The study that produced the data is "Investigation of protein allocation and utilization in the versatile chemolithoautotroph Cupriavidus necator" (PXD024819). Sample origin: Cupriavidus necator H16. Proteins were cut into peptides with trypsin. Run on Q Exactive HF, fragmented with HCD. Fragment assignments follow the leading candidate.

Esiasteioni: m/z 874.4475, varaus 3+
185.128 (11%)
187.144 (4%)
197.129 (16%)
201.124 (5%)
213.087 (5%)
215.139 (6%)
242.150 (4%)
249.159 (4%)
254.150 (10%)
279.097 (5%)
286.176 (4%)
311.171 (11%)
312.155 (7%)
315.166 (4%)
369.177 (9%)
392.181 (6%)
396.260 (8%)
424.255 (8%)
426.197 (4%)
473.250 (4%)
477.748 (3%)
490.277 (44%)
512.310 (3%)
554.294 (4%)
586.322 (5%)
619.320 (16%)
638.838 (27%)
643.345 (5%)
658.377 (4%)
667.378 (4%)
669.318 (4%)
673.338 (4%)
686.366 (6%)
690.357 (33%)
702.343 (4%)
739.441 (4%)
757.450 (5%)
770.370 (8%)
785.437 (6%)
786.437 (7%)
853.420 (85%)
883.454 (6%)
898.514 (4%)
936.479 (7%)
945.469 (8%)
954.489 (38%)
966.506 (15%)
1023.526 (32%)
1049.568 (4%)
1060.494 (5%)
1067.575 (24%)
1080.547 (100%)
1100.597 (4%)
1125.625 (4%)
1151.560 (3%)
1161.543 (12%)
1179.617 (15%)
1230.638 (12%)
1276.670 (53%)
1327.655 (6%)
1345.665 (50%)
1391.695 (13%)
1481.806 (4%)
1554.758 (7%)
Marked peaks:
  490.28 y4
  619.32 y5 +E
  690.36 y6 +A
  853.42 y7 +Y
  966.51 y8 +I
  1023.53 y9 +G
  1080.55 y10 +G
  1179.62 y11 +V
  1276.67 y12 +P
  638.84 y12++
  1391.70 y13 +D
  1554.76 y14 +Y
  185.13 b2 +AL
  286.18 b3 +T
  586.32 b6 +DGK
  643.35 b7 +G
  954.49 b10 +PDV
  477.75 b10++
  1067.58 b11 +I
  1230.64 b12 +Y
  1345.67 b13 +D
  673.34 b13++
  473.25 y4-NH3
  936.48 b10-H2O
  1049.57 b11-H2O
  1327.66 b13-H2O
  187.14 int(LT-CO)
  197.13 int(PV)
  213.09 int(PD)
  215.14 int(LT)
  254.15 int(PVG)
  279.10 int(YD)
  311.17 int(PVGG)
  312.16 int(PDV)
  369.18 int(GPDV)
  392.18 int(IYD)
  424.26 int(PVGGI)
Best hit: ALTDGKGPDVIYDPVGGIYAEPAFR [0.99]
Mods: none; Chemical formula: C120H181N29O37; Theoretical neutral mass: 2620.3173 Da; Bonds covered: 16 of 24; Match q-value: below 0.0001; Protein: NADPH:quinone oxidoreductase (H16_A2377, Q0K949); Order not shown by the fragments: A1-L2, D4-K6, P8-V10, P22-R25